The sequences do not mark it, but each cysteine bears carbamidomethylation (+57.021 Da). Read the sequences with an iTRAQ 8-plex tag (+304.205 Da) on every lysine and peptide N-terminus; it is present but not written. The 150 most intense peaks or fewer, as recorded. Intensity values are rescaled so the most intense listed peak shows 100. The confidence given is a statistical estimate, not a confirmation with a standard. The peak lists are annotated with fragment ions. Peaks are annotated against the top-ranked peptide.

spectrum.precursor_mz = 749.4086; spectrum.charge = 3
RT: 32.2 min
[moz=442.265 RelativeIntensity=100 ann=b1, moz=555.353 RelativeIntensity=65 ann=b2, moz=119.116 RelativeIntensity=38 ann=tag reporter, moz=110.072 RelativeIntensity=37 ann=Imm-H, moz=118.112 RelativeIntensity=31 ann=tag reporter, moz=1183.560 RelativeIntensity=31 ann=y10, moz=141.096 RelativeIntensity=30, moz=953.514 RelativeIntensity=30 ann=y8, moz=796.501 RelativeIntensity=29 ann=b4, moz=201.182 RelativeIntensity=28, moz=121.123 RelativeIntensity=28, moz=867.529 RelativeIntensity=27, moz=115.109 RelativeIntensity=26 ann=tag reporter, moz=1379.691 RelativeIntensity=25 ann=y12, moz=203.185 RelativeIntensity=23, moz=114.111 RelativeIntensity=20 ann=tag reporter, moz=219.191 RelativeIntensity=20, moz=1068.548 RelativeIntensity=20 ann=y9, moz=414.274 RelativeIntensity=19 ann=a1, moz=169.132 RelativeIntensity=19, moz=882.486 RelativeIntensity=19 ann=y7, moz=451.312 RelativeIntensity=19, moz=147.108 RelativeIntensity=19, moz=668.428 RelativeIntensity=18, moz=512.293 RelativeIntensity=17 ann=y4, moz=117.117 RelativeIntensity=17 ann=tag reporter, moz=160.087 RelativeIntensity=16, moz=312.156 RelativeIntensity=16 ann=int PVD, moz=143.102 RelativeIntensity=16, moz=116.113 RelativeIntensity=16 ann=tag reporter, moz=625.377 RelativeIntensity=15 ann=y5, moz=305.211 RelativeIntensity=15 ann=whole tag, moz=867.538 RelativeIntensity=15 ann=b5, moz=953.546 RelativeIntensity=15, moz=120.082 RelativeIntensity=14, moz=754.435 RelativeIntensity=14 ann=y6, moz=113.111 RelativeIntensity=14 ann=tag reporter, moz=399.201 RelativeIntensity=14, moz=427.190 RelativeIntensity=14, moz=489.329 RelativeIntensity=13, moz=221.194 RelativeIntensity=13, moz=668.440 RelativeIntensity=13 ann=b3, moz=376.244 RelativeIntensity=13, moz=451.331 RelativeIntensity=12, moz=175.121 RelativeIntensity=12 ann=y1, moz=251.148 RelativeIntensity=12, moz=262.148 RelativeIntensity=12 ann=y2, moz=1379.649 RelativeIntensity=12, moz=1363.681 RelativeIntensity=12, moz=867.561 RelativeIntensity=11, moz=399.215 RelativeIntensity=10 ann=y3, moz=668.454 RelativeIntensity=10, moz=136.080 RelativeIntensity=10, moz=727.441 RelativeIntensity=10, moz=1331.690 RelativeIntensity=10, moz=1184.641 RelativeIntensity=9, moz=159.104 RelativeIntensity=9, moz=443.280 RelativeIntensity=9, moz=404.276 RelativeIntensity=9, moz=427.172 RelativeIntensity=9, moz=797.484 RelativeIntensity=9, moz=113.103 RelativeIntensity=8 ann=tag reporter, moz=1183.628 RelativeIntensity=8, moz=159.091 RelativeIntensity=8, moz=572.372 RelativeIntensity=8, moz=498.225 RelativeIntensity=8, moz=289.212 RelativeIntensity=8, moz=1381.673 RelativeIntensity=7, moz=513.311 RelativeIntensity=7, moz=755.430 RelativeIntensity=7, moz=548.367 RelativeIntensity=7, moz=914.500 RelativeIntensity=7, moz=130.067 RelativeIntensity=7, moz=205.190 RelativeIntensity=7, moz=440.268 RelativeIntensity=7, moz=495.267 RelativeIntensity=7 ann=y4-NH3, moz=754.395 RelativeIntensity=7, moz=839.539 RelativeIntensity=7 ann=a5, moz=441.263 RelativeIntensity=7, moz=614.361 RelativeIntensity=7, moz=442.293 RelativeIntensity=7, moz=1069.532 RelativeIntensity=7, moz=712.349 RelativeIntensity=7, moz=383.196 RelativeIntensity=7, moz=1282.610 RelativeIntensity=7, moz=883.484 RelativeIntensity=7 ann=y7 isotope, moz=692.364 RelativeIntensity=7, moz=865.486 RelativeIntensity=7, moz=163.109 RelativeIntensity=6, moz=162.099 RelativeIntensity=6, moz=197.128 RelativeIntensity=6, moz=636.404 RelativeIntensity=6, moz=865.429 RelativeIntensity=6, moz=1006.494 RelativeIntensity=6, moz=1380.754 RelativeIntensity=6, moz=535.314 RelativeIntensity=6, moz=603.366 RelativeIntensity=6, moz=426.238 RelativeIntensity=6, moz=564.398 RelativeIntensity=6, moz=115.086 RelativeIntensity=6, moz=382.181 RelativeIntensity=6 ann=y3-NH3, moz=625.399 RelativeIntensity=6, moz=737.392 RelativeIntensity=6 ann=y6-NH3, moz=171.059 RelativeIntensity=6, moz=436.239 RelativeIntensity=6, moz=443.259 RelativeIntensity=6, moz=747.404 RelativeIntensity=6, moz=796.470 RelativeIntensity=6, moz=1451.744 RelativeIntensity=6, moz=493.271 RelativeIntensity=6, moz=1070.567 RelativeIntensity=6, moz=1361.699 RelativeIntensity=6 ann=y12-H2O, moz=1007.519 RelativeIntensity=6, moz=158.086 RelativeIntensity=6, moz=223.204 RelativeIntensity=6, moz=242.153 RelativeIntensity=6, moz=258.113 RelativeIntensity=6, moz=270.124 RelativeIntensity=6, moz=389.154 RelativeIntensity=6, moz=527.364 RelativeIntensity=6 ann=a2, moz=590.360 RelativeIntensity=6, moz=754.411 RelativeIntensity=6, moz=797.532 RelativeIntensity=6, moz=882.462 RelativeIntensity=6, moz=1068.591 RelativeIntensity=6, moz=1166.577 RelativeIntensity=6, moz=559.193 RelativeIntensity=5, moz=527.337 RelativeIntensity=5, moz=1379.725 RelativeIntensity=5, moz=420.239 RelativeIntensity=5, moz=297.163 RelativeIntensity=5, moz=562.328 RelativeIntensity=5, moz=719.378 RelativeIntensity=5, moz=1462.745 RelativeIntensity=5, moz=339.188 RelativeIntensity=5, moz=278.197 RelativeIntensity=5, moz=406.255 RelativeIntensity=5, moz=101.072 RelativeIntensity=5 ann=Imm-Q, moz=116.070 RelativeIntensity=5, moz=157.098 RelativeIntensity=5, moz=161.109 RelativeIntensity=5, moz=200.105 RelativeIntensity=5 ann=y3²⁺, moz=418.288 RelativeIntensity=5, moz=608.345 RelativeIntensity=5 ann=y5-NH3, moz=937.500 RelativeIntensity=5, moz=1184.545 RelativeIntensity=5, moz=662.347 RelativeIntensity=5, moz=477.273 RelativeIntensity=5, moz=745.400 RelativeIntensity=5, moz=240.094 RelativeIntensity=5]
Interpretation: HLLQAPVDDAQEILHSR - 0.99
PTMs: only the fixed ones; Mass error: -3.7 ppm; Cleavages seen: 15 of 16; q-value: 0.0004; From protein: Protein transport protein Sec23A (Sec23a, Q01405); Measured neutral mass: 2245.204 Da

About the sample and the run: The sample material stems from Mus musculus. Protease: trypsin. Which instrument? TripleTOF 5600.